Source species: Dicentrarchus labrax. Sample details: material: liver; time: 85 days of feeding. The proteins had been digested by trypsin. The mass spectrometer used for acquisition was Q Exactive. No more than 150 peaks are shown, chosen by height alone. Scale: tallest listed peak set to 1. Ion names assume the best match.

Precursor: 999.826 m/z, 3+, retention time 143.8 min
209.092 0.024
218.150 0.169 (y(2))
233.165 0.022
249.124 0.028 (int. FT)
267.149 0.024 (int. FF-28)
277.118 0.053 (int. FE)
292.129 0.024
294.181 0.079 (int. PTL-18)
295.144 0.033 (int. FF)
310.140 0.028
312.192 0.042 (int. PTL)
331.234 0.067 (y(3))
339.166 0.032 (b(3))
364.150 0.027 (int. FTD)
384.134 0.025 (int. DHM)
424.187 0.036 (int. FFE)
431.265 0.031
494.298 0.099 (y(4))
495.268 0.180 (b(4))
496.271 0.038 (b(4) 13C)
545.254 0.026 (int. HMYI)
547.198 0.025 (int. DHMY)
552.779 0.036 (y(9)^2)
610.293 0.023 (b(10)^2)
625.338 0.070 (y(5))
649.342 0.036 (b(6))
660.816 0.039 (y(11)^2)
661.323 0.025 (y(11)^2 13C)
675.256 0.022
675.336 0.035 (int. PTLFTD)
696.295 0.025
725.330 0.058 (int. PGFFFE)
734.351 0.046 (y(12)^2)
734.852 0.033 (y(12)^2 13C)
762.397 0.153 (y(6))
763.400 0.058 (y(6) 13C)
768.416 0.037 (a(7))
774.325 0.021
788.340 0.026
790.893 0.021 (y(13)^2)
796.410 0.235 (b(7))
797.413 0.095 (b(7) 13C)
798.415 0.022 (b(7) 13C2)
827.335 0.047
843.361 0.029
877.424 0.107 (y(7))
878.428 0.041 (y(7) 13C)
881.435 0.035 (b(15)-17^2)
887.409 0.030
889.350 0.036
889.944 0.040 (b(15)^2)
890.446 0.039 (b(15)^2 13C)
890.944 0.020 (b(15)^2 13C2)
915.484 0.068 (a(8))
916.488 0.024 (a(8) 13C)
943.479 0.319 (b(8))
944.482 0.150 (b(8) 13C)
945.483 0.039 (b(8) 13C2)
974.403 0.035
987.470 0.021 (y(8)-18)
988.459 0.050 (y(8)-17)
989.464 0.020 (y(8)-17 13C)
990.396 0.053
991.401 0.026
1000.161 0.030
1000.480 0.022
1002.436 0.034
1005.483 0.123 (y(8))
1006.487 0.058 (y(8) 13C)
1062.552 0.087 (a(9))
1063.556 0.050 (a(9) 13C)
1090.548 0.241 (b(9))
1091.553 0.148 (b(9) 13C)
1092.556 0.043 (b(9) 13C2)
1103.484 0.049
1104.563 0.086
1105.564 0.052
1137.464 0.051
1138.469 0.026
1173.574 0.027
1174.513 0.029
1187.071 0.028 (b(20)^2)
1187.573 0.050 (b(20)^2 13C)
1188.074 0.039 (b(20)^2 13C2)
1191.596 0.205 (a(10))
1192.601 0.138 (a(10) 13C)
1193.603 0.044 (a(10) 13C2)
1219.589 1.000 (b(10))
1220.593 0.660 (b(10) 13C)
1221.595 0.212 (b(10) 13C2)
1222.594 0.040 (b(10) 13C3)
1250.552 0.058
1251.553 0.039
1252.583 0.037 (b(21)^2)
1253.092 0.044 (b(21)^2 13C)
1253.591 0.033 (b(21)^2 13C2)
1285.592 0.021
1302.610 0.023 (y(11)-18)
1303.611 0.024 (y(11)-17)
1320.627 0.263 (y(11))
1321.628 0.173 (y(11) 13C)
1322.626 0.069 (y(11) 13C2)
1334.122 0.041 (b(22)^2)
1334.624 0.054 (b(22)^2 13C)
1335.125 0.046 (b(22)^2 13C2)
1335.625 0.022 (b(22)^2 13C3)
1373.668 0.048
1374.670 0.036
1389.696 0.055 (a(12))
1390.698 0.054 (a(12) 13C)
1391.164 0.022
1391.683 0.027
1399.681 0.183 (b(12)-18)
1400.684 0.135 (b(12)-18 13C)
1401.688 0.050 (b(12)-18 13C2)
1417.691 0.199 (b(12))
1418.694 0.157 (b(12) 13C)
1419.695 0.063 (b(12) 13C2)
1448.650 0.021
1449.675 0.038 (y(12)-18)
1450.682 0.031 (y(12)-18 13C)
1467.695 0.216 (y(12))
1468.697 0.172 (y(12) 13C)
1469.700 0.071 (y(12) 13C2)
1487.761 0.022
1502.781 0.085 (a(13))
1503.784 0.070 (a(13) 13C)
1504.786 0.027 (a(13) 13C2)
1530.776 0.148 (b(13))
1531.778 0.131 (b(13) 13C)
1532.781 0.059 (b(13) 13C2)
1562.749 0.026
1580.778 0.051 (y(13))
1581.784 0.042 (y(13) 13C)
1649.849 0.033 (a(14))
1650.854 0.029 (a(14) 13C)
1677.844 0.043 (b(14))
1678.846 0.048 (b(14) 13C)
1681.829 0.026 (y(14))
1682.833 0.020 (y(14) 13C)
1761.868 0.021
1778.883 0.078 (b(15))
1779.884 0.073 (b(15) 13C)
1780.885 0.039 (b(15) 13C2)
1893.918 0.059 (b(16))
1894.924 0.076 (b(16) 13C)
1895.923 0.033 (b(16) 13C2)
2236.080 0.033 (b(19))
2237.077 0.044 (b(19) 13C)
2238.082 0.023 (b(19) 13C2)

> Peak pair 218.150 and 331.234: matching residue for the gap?
The distance between the peaks is 113.084, which fits the residue mass of leucine or isoleucine (L/I), 113.084.

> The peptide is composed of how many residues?
Residue count: 25.

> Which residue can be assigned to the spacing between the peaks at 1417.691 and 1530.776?
The distance between the peaks is 113.085, which fits the residue mass of leucine or isoleucine (L/I), 113.084.

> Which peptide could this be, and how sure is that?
{"[Gln->pyro-Glu]-QVQRPGFFFEPTLFTDVQDHMYIAK": 0.99}

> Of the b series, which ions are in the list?
b3, b4, b6, b7, b8, b9, b10, b12, b13, b14, b15, b16, b19, b20, b21 and b22.